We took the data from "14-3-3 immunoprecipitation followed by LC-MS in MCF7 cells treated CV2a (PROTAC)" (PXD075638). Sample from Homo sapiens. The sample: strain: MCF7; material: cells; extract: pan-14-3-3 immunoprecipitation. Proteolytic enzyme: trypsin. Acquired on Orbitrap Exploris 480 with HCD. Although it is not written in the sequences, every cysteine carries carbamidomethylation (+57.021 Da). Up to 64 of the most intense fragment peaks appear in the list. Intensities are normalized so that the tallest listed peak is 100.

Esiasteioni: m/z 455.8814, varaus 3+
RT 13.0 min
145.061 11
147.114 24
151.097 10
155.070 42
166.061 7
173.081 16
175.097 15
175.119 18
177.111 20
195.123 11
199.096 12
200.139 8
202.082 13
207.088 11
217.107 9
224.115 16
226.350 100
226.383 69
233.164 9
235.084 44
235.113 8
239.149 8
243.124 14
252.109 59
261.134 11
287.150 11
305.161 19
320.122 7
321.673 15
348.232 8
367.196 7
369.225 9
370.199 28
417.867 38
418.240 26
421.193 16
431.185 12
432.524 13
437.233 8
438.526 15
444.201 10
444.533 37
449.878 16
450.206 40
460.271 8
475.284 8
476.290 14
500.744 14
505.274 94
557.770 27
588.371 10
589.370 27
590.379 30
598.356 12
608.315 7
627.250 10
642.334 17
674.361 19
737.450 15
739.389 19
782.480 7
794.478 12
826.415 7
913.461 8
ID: NHNSSSPHSGVSR, near certain
PTMs: none
Formula: C53H84N22O21
Precursor mass error: +3.1 ppm
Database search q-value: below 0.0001
Species: Homo sapiens
Precursor neutral mass: 1364.622 Da
Residues whose order the peaks leave open: G10-S12
Fragment matches: 175.12 -> y1; 418.24 -> y4; 505.27 -> y5; 642.33 -> y6; 321.67 -> y6 2+; 739.39 -> y7; 370.20 -> y7 2+; 826.42 -> y8; 913.46 -> y9; 500.74 -> y10 2+; 557.77 -> y11 2+; 417.87 -> y12 3+; 252.11 -> b2; 627.25 -> b6; 431.19 -> b8 2+; 235.08 -> b2-NH3; 224.12 -> a2; 449.88 -> p-H2O 3+; 450.21 -> p-NH3 3+